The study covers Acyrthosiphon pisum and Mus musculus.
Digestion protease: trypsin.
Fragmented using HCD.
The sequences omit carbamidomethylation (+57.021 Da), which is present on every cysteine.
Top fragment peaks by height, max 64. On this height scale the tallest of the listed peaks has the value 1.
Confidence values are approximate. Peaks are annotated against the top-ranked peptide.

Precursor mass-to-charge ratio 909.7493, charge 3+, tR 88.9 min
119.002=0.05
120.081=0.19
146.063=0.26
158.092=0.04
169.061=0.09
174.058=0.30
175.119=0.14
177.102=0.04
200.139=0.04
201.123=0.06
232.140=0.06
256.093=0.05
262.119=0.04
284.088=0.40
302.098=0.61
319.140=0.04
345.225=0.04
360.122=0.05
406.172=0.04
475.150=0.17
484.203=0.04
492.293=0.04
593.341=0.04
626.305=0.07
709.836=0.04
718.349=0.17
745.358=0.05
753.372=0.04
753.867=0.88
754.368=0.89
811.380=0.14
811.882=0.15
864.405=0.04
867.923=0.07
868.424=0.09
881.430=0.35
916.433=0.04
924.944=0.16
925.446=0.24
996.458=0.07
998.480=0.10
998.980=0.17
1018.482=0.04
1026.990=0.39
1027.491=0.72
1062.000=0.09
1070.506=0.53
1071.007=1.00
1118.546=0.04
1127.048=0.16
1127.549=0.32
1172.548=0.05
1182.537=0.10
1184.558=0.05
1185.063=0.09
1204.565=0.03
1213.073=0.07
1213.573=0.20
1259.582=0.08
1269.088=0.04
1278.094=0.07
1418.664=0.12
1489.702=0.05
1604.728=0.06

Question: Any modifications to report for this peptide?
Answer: Yes. To report: acetylation on the N-terminus.

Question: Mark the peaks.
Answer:
- immonium F, 120.081
- a1, 146.063
- y1-NH3, 158.092
- b1, 174.058
- y1, 175.119
- internal LS, 201.123
- y2, 232.140
- internal FN, 262.119
- internal EGD-H2O, 284.088
- internal EGD, 302.098
- internal GFN, 319.140
- y3, 345.225
- b3, 360.122
- internal SGFN, 406.172
- b4, 475.150
- y4, 492.293
- y5, 593.341
- y11-NH3 2+, 709.836
- y11 2+, 718.349
- y12-NH3 2+, 745.358
- y6, 753.372
- y12 2+, 753.867
- y12 2+ M+1, 754.368
- y13 2+, 811.380
- y13 2+ M+1, 811.882
- y7-NH3, 864.405
- y14 2+, 867.923
- y14 2+ M+1, 868.424
- y7, 881.430
- y15-NH3 2+, 916.433
- y15 2+, 924.944
- y15 2+ M+1, 925.446
- y8, 996.458
- y16 2+, 998.480
- y16 2+ M+1, 998.980
- y17-NH3 2+, 1018.482
- y17 2+, 1026.990
- y17 2+ M+1, 1027.491
- y18-NH3 2+, 1062.000
- y18 2+, 1070.506
- y18 2+ M+1, 1071.007
- y19 2+, 1127.048
- y19 2+ M+1, 1127.549
- y9, 1182.537
- y20 2+, 1184.558
- y20 2+ M+1, 1185.063
- y21-NH3 2+, 1204.565
- y21 2+, 1213.073
- y21 2+ M+1, 1213.573
- y22-NH3 2+, 1269.088
- y11-NH3, 1418.664
- y12-NH3, 1489.702
- y13-NH3, 1604.728

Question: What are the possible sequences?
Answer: (+42.01)-MEGDLSGFNIDAPRWDQCTFLGR, near certain

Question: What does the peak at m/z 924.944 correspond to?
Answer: What appears at m/z 924.944 is y15 2+, namely the last 15 residues (NIDAPRWDQCTFLGR), charge 2+.

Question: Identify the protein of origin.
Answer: Sideroflexin-2 (Sfxn2, Q925N2, Mus musculus), residues 1 to 23.

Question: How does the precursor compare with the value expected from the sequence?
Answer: The calculated m/z equals 909.7479; accordingly, the error equals +1.6 ppm.